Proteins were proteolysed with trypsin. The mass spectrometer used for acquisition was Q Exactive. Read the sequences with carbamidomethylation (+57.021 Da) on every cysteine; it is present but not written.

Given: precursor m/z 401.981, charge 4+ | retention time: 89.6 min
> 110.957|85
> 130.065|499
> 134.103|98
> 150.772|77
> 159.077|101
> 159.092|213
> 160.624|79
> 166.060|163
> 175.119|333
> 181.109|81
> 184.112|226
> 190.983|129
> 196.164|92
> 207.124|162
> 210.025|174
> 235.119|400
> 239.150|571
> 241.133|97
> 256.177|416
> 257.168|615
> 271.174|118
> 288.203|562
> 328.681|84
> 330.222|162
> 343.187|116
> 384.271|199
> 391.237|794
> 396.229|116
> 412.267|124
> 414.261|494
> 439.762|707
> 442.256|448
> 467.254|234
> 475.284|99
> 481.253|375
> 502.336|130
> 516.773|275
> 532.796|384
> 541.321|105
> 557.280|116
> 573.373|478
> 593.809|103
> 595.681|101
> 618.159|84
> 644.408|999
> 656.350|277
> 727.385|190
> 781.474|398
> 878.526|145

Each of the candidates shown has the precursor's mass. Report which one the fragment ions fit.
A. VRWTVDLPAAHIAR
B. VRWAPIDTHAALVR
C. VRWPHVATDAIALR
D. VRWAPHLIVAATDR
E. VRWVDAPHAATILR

Which one? E, VRWVDAPHAATILR.

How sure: 0.99
Peak annotations: {"644.408": "y6", "391.237": "y7²⁺", "439.762": "y8²⁺", "239.150": "b2-NH3", "288.203": "y2", "414.261": "a3", "573.373": "y5", "442.256": "b3", "256.177": "b2", "235.119": "int(PH)", "781.474": "y7", "532.796": "y10²⁺", "481.253": "b8²⁺", "175.119": "y1", "656.350": "b5", "516.773": "b9²⁺", "159.092": "imm(W)", "727.385": "b6", "207.124": "int(PH-CO)", "878.526": "y8", "502.336": "y4", "271.174": "y2-NH3", "343.187": "int(RW)", "557.280": "int(RWVD)", "541.321": "b4", "593.809": "b11-H2O²⁺", "475.284": "y9²⁺", "328.681": "b5²⁺"}